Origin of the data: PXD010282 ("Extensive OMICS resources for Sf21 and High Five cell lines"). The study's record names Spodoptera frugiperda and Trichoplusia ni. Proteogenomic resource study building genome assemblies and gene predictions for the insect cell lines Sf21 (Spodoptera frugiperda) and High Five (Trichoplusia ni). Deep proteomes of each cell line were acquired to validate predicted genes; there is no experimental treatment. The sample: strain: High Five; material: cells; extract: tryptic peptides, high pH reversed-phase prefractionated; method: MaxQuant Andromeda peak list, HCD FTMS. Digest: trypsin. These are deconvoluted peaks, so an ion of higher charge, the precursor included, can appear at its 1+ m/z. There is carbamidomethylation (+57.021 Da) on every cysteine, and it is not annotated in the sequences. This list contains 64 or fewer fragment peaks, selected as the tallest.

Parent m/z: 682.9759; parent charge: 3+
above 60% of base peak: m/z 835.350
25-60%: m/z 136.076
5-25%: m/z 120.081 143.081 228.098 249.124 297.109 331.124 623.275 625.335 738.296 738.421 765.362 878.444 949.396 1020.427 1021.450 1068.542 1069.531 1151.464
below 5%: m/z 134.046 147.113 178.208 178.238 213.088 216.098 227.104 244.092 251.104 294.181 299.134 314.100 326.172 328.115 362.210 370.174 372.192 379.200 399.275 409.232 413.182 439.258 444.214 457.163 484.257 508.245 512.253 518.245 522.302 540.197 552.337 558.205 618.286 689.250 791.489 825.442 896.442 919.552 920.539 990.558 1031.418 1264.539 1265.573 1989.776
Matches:
* AASSAFTFLMANPDDETMK, probability 0.99
Calculated monoisotopic mass: 2045.9074 Da
Mass error: -0.8 ppm
Bond coverage: 11 of 18
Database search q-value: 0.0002
From protein: Cartilage-associated protein-like (LOC113496507, A0A7E5VTT1)
Order taken from the database: S3-F8, T17-M18
Fragment ions: 147.11 y1 +K | 379.20 y3 +TM | 508.25 y4 +E | 623.28 y5 +D | 738.30 y6 +D | 835.35 y7 +P | 949.40 y8 +N | 1020.43 y9 +A | 1151.46 y10 +M | 1264.54 y11 +L | 143.08 b2 +AA | 896.44 b9 | 299.13 b4-H2O | 370.17 b5-H2O | 618.29 b7-H2O | 765.36 b8-H2O | 878.44 b9-H2O | 213.09 internal PD | 249.12 internal FT | 328.12 internal PDD | 362.21 internal TFL | 558.21 internal PDDET | 120.08 imm(F)